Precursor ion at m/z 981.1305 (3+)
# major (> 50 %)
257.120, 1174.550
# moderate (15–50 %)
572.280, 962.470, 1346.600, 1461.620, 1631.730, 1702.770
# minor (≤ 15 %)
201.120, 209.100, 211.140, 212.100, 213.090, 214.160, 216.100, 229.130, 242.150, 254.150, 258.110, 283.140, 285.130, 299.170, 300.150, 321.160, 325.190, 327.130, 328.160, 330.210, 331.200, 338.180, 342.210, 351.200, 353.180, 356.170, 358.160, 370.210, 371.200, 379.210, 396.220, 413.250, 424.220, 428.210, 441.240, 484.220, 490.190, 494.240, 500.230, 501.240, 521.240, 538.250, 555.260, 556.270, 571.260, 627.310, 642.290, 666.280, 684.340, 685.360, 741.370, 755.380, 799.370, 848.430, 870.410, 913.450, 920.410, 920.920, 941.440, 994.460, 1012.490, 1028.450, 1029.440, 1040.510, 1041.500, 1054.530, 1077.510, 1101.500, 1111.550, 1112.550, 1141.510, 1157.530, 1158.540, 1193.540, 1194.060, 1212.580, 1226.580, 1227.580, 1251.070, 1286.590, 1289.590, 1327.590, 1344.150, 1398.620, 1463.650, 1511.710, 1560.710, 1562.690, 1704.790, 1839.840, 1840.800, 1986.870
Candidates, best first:
- AGQLADALSQFHAAVDGDPDNYIAYYR	99%
Modifications: none; Elemental formula: C131H189N35O43; Calculated mass: 2940.3678 Da; Precursor error: +0.6 ppm; Explained intensity: 63%; Cleavages seen: 22 of 26; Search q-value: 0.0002; Taxon: Rattus norvegicus; Neutral mass: 2940.370 Da; Order not fixed by the main ion series: A1-Q3, S9-Q10, Y26-R27
Labelled peaks:
ion	m/z
y9	1174.550
b3	257.120
y7	962.470
y12	1461.620
y4	572.280
y11	1346.600
y14	1631.730
y15	1702.770
b4	370.210
y5	685.360
y13	1560.710
y16	1839.840
b5	441.240
y3	501.240
y22²⁺	1251.070
y23²⁺	1286.590
y2	338.180
internal PDN	327.130
internal GQL	299.170
a3	229.130
a4	342.210
y6	848.430
y16²⁺ M+1	920.920
y19²⁺	1101.500
internal ADA	258.110
b7	627.310
b24-NH3²⁺	1212.580
b5-NH3	424.220
y21²⁺	1193.540
b6	556.270
internal QLAD	428.210
y16²⁺	920.410
b4-NH3	353.180
y10	1289.590
internal QL	242.150
internal PDNY	490.190
y4-NH3	555.260
internal FHA	356.170
a5	413.250
y8	1077.510
y2-NH3	321.160
y9-NH3	1157.530
y3-NH3	484.220
y17	1986.870
internal HAAV	379.210

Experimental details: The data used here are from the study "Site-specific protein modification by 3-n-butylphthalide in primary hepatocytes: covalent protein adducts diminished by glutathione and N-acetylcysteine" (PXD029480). The sample derives from Rattus norvegicus. The proteins had been digested by trypsin. Run on Q Exactive HF-X.